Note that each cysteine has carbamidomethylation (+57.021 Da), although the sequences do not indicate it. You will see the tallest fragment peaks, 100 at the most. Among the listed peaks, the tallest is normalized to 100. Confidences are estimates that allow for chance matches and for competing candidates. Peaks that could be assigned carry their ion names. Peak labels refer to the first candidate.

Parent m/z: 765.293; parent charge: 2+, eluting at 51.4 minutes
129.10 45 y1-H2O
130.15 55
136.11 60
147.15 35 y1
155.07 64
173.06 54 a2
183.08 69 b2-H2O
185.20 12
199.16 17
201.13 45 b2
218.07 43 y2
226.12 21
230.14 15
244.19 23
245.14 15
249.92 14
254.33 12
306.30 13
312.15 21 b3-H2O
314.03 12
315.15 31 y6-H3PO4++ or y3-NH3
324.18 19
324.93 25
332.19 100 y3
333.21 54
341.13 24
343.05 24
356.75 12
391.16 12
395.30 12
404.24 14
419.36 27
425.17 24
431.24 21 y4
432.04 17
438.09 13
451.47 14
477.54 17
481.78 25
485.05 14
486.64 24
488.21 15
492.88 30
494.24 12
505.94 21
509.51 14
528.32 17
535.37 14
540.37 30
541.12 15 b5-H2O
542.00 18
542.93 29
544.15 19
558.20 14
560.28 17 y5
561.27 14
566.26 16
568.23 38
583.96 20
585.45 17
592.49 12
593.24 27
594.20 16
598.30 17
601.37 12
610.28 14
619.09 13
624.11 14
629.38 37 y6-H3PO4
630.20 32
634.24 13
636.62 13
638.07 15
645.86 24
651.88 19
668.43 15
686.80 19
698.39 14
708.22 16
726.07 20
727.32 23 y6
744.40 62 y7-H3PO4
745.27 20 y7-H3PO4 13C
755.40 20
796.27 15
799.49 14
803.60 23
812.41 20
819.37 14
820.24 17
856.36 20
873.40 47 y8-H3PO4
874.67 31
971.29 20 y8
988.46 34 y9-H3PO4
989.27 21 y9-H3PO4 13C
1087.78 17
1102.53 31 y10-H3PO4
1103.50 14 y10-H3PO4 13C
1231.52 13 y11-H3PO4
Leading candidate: EAENDEDS(ph)EVNAK
Match confidence: secure, 99%
Intensity explained: 35%; Backbone bonds with an ion: 8 of 12; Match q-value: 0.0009; Protein: Pre-rRNA-processing protein ESF1 (ESF1, Q06344); Location: 79-91; Observed mass: 1528.571 Da; Residues whose order the peaks leave open: E1-A2, E3-D5, E6-D7

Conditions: Species: Saccharomyces cerevisiae. The study examines how the TORC1 regulators Ait1, Gcn2 and SEAC/GATOR tune TORC1 signalling in budding yeast as cells shift from glutamine to proline medium and then to complete nitrogen starvation. Phosphoproteomics, with total protein measured from the enrichment flow-through, is compared across mutant strains and nitrogen conditions. The protein sample was treated with trypsin for digestion. The instrument used was Orbitrap Fusion Lumos. Fragment m/z values are accurate only to about 0.5.